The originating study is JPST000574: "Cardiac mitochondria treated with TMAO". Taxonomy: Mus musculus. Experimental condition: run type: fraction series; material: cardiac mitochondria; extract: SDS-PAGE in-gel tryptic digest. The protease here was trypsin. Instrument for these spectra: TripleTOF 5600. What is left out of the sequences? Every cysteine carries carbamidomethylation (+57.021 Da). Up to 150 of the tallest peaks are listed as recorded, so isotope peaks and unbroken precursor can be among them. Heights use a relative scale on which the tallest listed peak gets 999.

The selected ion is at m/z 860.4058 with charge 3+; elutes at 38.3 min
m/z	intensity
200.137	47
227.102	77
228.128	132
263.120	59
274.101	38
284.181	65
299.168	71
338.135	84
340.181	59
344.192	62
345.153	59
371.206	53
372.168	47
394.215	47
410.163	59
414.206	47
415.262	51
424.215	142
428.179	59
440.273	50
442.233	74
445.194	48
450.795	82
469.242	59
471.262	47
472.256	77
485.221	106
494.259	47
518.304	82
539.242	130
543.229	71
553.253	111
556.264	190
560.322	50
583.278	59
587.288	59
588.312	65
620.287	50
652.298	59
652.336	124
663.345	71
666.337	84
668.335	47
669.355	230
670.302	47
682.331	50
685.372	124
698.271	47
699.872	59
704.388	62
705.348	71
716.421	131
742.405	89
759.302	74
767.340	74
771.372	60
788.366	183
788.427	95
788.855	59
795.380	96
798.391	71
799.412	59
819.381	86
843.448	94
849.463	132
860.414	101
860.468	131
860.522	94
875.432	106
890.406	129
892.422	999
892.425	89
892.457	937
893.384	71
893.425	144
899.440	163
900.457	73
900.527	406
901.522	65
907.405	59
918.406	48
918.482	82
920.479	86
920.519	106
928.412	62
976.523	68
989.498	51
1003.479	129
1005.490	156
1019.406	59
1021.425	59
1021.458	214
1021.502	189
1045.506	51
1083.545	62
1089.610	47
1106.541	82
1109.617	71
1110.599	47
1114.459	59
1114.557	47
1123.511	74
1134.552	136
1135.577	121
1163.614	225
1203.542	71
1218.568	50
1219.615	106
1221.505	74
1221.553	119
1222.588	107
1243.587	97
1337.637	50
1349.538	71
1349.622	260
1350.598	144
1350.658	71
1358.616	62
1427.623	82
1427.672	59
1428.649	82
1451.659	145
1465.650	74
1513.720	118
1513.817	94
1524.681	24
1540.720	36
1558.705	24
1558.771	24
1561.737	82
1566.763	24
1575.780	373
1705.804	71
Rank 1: NLADAAIETNTEDSLEPELENYK
Reliability: very high, 99%
Elemental formula: C109H171N27O45
Monoisotopic mass: 2578.1922 Da
Matched intensity: 20%
Bonds covered: 17 of 22
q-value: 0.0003
Source protein: von Willebrand factor A domain-containing protein 8 (Vwa8, Q8CC88)
Organism: Mus musculus
Neutral mass: 2578.196 Da
Residues whose order the peaks leave open: N1-L2, D4-A5, N10-T11, N21-K23
Ion assignments:
a2	200.137
b2	228.128
b3	299.168
int. LEP	340.181
y3	424.215
b5	485.221
b6-NH3	539.242
y4	553.253
b6	556.264
b7-NH3	652.336
y5	666.337
b7	669.355
y6	795.380
b8	798.391
y7	892.425
b9	899.440
y8-H2O	1003.479
y8	1021.458
y9	1134.552
b12	1243.587
b13	1358.616
b14-H2O	1427.623
y12	1465.650
b15-H2O	1540.720
b15	1558.705